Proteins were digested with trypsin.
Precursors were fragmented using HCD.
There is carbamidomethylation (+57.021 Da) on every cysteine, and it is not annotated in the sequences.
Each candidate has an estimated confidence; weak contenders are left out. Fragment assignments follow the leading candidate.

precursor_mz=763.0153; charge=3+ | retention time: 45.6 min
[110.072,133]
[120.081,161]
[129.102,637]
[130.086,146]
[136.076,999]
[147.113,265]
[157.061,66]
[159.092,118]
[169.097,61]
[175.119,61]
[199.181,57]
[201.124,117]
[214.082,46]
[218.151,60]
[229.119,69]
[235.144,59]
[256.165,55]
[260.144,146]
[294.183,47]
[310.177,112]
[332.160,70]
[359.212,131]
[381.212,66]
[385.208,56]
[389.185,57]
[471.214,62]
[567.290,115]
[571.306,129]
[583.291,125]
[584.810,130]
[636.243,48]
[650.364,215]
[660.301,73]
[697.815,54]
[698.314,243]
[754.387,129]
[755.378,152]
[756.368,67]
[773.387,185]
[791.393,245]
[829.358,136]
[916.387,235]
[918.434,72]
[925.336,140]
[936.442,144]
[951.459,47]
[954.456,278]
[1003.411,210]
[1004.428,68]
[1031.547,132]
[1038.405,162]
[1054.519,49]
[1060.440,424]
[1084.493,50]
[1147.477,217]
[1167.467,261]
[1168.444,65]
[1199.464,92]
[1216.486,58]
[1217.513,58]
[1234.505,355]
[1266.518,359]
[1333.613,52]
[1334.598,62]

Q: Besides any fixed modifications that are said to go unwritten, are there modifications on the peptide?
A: Yep: oxidation on M16.

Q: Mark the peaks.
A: y1-H2O = 129.10 | y1-NH3 = 130.09 | Imm-Y = 136.08 | y1 = 147.11 | Imm-W = 159.09 | PA internal = 169.10 | y2 = 310.18 | y3 = 381.21 | b4 = 389.19 | y4 = 567.29 | PASTTL internal = 571.31 | b7-H2O = 660.30 | b8-H2O = 773.39 | b8 = 791.39 | y6 = 829.36 | y7 = 916.39 | b9-H2O = 936.44 | b9 = 954.46 | y8 = 1003.41 | y9 = 1060.44 | y10 = 1147.48 | y11-H2O = 1216.49 | y11 = 1234.51

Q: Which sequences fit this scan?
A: YGPASTTLYVSSGSSM(ox)DWAYK 95% / YGPASTTLYVSSGSSMDW(ox)AYK 5%
Localization is not certain.

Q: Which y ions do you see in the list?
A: y1, y2, y3, y4, y6, y7, y8, y9, y10 and y11.

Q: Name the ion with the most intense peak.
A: The peak at m/z 136.076 is the ion Imm-Y, which here means the immonium ion of tyrosine.